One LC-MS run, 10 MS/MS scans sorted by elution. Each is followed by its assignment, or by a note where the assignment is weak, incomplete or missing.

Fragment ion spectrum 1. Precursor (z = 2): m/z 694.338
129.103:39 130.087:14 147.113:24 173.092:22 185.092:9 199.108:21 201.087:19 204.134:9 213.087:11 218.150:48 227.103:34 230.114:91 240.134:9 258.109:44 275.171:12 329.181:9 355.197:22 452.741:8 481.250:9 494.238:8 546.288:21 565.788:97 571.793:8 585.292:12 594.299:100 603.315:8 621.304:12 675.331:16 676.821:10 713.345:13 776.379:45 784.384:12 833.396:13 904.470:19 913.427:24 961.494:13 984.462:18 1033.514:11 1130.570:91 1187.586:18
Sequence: not identified

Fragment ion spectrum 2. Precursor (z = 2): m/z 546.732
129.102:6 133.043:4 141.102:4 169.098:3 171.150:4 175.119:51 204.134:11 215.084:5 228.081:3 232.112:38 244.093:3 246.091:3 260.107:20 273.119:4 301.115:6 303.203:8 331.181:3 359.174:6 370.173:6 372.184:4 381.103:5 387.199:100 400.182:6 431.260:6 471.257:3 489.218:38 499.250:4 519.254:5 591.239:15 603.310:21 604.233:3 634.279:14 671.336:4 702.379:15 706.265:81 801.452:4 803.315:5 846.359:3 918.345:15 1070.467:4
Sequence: DGGELPDPDR with a sodium ion in place of a proton (+21.982 Da); the site is not settled
Probability: 80%
Close rivals: something unlisted, 20%
Fragment annotation: 175.119 [y1], 387.199 [y3], 489.218 [y9^2+], 381.103 [b4], 591.239 [b6], 706.265 [b7], 803.315 [b8], 918.345 [b9], 273.119 [y2-NH3], 370.173 [y3-NH3], 846.359 [y7-NH3]

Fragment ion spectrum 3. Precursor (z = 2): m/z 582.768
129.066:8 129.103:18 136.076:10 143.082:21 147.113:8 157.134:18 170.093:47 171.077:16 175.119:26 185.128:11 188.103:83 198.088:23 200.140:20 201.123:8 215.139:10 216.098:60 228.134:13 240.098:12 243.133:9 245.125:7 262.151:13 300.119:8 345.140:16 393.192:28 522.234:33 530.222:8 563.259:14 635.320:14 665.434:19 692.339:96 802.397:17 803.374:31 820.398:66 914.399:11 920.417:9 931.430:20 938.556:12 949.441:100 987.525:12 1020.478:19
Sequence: (+57.02)-SAEQGLEMSR
Probability: 85%
Close rivals: something unlisted, 15%
Bond coverage: 9 of 9
Fragment annotation: 175.119 [y1], 262.151 [y2], 393.192 [y3], 522.234 [y4], 635.320 [y5], 692.339 [y6], 820.398 [y7], 949.441 [y8], 1020.478 [y9], 216.098 [b2], 345.140 [b3], 530.222 [b5], 245.125 [y2-NH3], 803.374 [y7-NH3], 931.430 [y8-H2O], 198.088 [b2-H2O], 188.103 [a2], 215.139 [int. LE-CO], 243.133 [int. LE]

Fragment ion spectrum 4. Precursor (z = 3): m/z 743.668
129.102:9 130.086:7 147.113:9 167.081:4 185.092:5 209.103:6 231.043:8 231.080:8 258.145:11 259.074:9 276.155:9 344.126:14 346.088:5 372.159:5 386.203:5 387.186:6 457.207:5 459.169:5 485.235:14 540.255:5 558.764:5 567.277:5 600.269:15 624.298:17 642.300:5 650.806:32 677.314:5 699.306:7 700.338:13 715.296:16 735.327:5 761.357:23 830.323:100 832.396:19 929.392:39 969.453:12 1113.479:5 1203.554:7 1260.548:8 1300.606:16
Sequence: M(+15.99)E(-18.01)IIDDDVPSFHAHGYQEK
Probability: 85%
Close rivals: something unlisted, 15%
Bond coverage: 15 of 18
Fragment annotation: 147.113 [y1], 276.155 [y2], 567.277 [y4], 624.298 [y5], 761.357 [y6], 832.396 [y7], 969.453 [y8], 558.764 [y9^2+], 1203.554 [y10], 1300.606 [y11], 650.806 [y11^2+], 700.338 [y12^2+], 259.074 [b2], 372.159 [b3], 600.269 [b5], 715.296 [b6], 830.323 [b7], 929.392 [b8], 1113.479 [b10], 1260.548 [b11], 699.306 [b12^2+], 129.102 [y1-H2O], 130.086 [y1-NH3], 258.145 [y2-H2O], 386.203 [y3-H2O], 387.186 [y3-NH3], 642.300 [y11-NH3^2+], 231.080 [a2], 167.081 [int. PS-H2O], 185.092 [int. PS], 209.103 [int. HA], 346.088 [int. DDD], 459.169 [int. IDDD], 540.255 [int. PSFHA], 677.314 [int. PSFHAH]

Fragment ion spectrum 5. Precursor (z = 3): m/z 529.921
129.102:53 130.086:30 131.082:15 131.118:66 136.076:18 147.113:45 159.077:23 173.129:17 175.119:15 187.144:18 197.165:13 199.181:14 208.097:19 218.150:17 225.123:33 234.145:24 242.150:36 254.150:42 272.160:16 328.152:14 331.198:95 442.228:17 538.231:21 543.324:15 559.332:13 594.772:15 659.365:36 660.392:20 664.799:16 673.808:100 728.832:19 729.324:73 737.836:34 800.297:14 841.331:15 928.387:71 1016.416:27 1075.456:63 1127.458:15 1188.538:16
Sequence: LQGTLFSTEEEPSK, carrying a sodium ion in place of a proton (+21.982 Da) at an undetermined site
Probability: 90%
Fragment annotation: 147.113 [y1], 234.145 [y2], 331.198 [y3], 928.387 [y8], 1075.456 [y9], 538.231 [y9^2+], 1188.538 [y10], 594.772 [y10^2+], 673.808 [y12^2+], 737.836 [y13^2+], 242.150 [b2], 129.102 [y1-H2O], 130.086 [y1-NH3], 442.228 [y4-H2O], 664.799 [y12-H2O^2+], 728.832 [y13-H2O^2+], 729.324 [y13-NH3^2+], 225.123 [b2-NH3], 131.082 [int. GT-CO], 159.077 [int. GT], 254.150 [int. GTL-H2O], 272.160 [int. GTL]

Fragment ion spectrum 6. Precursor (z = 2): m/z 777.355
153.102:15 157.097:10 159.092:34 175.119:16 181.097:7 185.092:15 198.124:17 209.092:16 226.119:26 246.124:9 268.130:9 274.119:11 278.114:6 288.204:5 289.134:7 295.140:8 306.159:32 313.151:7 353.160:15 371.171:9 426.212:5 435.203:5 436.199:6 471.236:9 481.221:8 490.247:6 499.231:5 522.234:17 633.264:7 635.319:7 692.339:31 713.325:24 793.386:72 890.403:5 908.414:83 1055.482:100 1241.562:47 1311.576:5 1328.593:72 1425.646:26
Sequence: (+57.02)-APSWFDTGLSEMR
Probability: 80%
Close rivals: something unlisted, 20%
Fragment annotation: 175.119 [y1], 306.159 [y2], 435.203 [y3], 522.234 [y4], 635.319 [y5], 692.339 [y6], 793.386 [y7], 908.414 [y8], 1055.482 [y9], 1241.562 [y10], 1328.593 [y11], 1425.646 [y12], 713.325 [y12^2+], 226.119 [b2], 313.151 [b3], 499.231 [b4], 289.134 [y2-NH3], 890.403 [y8-H2O], 1311.576 [y11-NH3], 295.140 [b3-H2O], 481.221 [b4-H2O], 198.124 [a2], 471.236 [a4], 157.097 [int. PS-CO], 185.092 [int. PS], 246.124 [int. SW-CO], 274.119 [int. SW], 353.160 [int. PSW-H2O], 371.171 [int. PSW], 633.264 [int. PSWFD], 159.092 [W immonium]

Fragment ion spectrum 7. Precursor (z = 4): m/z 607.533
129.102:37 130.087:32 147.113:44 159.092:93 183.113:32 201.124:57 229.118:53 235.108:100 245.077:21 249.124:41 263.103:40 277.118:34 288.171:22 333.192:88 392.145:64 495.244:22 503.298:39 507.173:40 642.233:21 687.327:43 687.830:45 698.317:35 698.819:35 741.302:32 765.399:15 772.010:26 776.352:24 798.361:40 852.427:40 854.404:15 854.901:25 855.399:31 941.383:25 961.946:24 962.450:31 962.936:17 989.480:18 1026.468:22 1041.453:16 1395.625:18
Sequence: IDFEDVIAEPEGTHSFDGIWK and a sodium ion in place of a proton (+21.982 Da), position not fixed by the fragments
Probability: 90%
Fragment annotation: 147.113 [y1], 333.192 [y2], 503.298 [y4], 765.399 [y6], 852.427 [y7], 989.480 [y8], 495.244 [y8^2+], 687.327 [y12^2+], 798.361 [y14^2+], 854.901 [y15^2+], 961.946 [y17^2+], 1026.468 [y18^2+], 772.010 [y20^3+], 229.118 [b2], 129.102 [y1-H2O], 130.087 [y1-NH3], 201.124 [a2], 235.108 [int. SF], 245.077 [int. ED], 249.124 [int. FE-CO], 263.103 [int. DF], 277.118 [int. FE], 392.145 [int. DFE], 507.173 [int. DFED], 159.092 [W immonium], 687.830 [y12^2+ isotope], 855.399 [y15^2+ isotope], 962.450 [y17^2+ isotope]

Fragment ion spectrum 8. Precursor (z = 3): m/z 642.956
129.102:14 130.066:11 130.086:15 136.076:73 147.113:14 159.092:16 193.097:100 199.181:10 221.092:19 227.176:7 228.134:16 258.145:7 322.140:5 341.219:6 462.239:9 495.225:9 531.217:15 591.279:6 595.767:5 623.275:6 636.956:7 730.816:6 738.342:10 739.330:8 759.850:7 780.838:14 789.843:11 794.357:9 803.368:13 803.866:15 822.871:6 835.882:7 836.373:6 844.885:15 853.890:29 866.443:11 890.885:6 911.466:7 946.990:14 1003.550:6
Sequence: GYTSWSLLDKFEWEK with a calcium ion in place of two protons (+37.947 Da); the site is not settled
Probability: 90%
Fragment annotation: 147.113 [y1], 462.239 [y3], 591.279 [y4], 738.342 [y5], 866.443 [y6], 759.850 [y11^2+], 803.368 [y12^2+], 853.890 [y13^2+], 221.092 [b2], 322.140 [b3], 890.885 [b14^2+], 129.102 [y1-H2O], 130.086 [y1-NH3], 258.145 [y2-H2O], 130.066 [y2-NH3^2+], 794.357 [y12-H2O^2+], 844.885 [y13-H2O^2+], 193.097 [a2], 636.956 [parent-H2O^3+], 199.181 [int. LL-CO], 227.176 [int. LL], 136.076 [Y immonium], 159.092 [W immonium], 803.866 [y12^2+ isotope]

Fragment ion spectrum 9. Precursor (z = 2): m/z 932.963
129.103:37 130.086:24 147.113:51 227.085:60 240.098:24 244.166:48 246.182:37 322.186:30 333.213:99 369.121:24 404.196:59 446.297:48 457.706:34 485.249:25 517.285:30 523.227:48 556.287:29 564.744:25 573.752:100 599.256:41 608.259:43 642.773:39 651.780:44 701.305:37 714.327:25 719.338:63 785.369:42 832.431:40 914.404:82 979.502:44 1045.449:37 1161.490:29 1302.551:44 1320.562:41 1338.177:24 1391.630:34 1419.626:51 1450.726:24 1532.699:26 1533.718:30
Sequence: M(+15.99)PT(-18.01)SWLAEMTSSVISVK
Probability: 30%
Close rivals: M(+15.99)PTS(-18.01)WLAEMTSSVISVK, 10%; MP(+15.99)T(-18.01)SWLAEMTSSVISVK, 10%; M(+15.99)PTSWLAE(-18.01)MTSSVISVK, 5%; something unlisted, 45%
Fragment annotation (best match): 147.113 [y1], 246.182 [y2], 333.213 [y3], 446.297 [y4], 714.327 [b6], 785.369 [b7], 914.404 [b8], 1045.449 [b9], 1320.562 [b12], 1419.626 [b13], 1532.699 [b14], 129.103 [y1-H2O], 130.086 [y1-NH3], 227.085 [b2-H2O], 1302.551 [b12-H2O], 1391.630 [a13]

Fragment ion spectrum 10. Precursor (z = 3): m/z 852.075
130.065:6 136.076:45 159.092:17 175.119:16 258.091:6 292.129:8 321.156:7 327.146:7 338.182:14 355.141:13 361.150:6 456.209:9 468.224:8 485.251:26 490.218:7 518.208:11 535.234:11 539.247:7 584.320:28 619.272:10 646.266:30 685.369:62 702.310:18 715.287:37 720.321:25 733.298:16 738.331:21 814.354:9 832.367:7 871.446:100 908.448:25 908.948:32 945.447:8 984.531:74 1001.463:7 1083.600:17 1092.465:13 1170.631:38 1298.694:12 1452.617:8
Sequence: YN(+0.98)GSLTTPPC(+57.02)YQSVLWTVFYR isolated at M+1
Probability: 90%
Bond coverage: 12 of 20
Fragment annotation: 175.119 [y1], 338.182 [y2], 485.251 [y3], 584.320 [y4], 685.369 [y5], 871.446 [y6], 984.531 [y7], 1083.600 [y8], 1170.631 [y9], 1298.694 [y10], 908.448 [y14^2+], 738.331 [b7], 1092.465 [b10], 321.156 [y2-NH3], 468.224 [y3-NH3], 619.272 [b6-H2O], 720.321 [b7-H2O], 1452.617 [b13-H2O], 258.091 [int. PC(+57.02)], 292.129 [int. YQ], 355.141 [int. PPC(+57.02)], 518.208 [int. PPC(+57.02)Y], 646.266 [int. PPC(+57.02)YQ], 733.298 [int. PPC(+57.02)YQS], 136.076 [Y immonium], 159.092 [W immonium], 908.948 [y14^2+ isotope]

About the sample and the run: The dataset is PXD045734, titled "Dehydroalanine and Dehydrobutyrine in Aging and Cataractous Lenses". Sample from Homo sapiens. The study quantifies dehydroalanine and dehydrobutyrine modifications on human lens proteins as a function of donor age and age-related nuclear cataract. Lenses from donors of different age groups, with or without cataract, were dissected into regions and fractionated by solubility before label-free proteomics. Sample conditions: material: lens fiber cells; extract: urea-insoluble fraction. The enzyme used for digestion was trypsin. For these measurements the instrument was Q Exactive and fragmentation was done by HCD.